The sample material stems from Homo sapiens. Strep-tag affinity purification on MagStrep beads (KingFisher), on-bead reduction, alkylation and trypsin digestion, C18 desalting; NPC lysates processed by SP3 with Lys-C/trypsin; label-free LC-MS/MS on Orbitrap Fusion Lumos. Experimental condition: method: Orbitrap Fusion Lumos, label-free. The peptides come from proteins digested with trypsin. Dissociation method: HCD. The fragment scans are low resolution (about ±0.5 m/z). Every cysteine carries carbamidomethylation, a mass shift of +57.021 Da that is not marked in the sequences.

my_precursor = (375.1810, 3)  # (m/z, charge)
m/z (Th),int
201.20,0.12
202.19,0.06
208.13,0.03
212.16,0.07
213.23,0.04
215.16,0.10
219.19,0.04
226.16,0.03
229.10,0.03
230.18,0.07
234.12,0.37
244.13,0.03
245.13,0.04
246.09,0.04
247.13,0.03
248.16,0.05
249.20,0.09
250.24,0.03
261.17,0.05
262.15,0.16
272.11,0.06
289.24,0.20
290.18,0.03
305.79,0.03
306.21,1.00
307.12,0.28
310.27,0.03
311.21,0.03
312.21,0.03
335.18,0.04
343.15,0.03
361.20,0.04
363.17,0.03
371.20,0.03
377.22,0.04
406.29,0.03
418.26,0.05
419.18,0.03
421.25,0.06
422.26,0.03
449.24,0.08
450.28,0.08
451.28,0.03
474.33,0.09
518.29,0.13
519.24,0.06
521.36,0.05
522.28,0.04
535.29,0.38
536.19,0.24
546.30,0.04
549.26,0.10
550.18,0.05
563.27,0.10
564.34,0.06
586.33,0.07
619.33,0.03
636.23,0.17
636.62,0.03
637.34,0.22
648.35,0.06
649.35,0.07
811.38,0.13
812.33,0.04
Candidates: no reliable match
Observed mass: 1122.521 Da